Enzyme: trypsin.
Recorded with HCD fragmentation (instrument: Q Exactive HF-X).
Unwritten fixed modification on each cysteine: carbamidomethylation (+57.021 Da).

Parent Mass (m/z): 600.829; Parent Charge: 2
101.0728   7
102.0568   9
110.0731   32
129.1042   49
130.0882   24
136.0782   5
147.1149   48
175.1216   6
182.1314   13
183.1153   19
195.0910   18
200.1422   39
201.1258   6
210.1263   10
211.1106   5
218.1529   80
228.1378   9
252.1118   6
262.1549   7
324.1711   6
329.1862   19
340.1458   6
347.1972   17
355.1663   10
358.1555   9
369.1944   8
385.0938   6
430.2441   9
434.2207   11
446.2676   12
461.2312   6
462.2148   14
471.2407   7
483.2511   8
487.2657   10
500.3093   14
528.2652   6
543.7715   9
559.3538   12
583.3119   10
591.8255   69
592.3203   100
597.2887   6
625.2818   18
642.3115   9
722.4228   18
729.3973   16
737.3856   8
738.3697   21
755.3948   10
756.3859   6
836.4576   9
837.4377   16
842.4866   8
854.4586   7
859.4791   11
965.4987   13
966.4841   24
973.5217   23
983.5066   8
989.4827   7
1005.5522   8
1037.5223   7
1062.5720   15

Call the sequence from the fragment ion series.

For the precursor at m/z 600.829 in charge state 2+, the neutral mass is 1199.643 Da.

The y ions, taken from the C-terminus, build up from water plus a proton (19.018):
y1 147.1149: +128.0971 = K
y2 218.1529: +71.0380 = A
y3 347.1972: +129.0443 = E
y4 446.2676: +99.0704 = V
y5 559.3538: +113.0862 = L/I
y6 722.4228: +163.0690 = Y
y7 859.4791: +137.0563 = H
y8 973.5217: +114.0426 = N
Interval from the last y ion to the full peptide (MH+): 227.13 = tentatively A + R, or L/I + N, or Q + V, order unknown

We read the b series from the N-terminus, starting from a proton (1.007):
b2 228.1378: +227.1305 = tentatively A + R, or L/I + N, or Q + V, order unknown
b? 642.3115: +414.1737 = an unread stretch
b? 755.3948: +113.0833 = L/I
b? 854.4586: +99.0638 = V
b? 983.5066: +129.0480 = E
Gap between the last b ion and the whole peptide (MH+, less water): 199.13 = tentatively A + K, order unknown

Result: [227.1305 Da]NHYLVEAK, incomplete where a mass is shown. L = Leu or Ile.

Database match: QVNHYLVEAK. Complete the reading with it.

QV accounts for the 227.1305 gap (calc. 227.127).
Peptide mass: 1199.630 Da (calculated).

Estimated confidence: 99%
Peaks accounted for: 592.3203 -> precursor-NH3 2+ | 218.1529 -> y2 | 591.8255 -> precursor-H2O 2+ | 129.1042 -> y1-H2O | 147.1149 -> y1 | 200.1422 -> a2 | 110.0731 -> H immonium | 130.0882 -> y1-NH3 | 966.4841 -> b8-NH3 | 973.5217 -> y8 | 738.3697 -> b6-NH3 | 329.1862 -> y3-H2O | 625.2818 -> b5-NH3 | 722.4228 -> y6 | 347.1972 -> y3 | 837.4377 -> b7-NH3 | 462.2148 -> b4-NH3 | 965.4987 -> b8-H2O | 446.2676 -> y4 | 559.3538 -> y5 | 859.4791 -> y7 | 487.2657 -> y8 2+ | 210.1263 -> b2-H2O | 755.3948 -> b6 | 430.2441 -> y7 2+ | 228.1378 -> b2 | 642.3115 -> b5 | 102.0568 -> E immonium | 836.4576 -> b7-H2O | 737.3856 -> b6-H2O | 983.5066 -> b8 | 369.1944 -> b6-H2O 2+ | 483.2511 -> b8-H2O 2+ | 101.0728 -> a1 | 854.4586 -> b7 | 1037.5223 -> b9-NH3 | 201.1258 -> y2-NH3 | 461.2312 -> b4-H2O | 252.1118 -> int NH | 528.2652 -> int NHYL | 324.1711 -> b3-H2O | 211.1106 -> b2-NH3 | 136.0782 -> Y immonium